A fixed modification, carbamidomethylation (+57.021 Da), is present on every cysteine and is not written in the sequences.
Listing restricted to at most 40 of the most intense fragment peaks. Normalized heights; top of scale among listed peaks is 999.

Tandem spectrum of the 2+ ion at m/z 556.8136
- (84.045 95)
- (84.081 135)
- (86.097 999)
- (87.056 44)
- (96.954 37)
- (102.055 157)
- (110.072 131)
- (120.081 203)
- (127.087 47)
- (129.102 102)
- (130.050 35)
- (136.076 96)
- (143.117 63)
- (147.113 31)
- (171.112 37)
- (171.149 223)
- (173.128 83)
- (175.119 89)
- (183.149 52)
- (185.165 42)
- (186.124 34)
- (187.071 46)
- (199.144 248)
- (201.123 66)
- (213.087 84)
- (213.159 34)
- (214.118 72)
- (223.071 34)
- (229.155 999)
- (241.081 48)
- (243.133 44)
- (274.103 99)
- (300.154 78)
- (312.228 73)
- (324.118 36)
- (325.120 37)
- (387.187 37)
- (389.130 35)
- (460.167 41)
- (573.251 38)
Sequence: VVIADSGELPL, probability 90%
Modified residues: none | Theoretical neutral mass: 1111.6125 Da | Share of listed intensity explained: 66% | Backbone bonds with an ion: 3 of 10 | Neutral mass: 1111.613 Da
Labelled peaks:
| m/z | ion |
|---|---|
| 84.045 | E-H2O immonium |
| 86.097 | L/I immonium |
| 102.055 | E immonium |
| 171.149 | a2 |
| 185.165 | int(VI-CO) |
| 187.071 | int(AD) |
| 199.144 | b2 |
| 213.159 | int(VI) |
| 229.155 | y2 |
| 243.133 | int(EL) |
| 274.103 | int(ADS) |
| 300.154 | int(IAD) |
| 312.228 | b3 |
| 387.187 | int(IADS) |
| 389.130 | int(DSGE) |

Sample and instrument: Proteolytic enzyme: trypsin. Fragmentation used: HCD.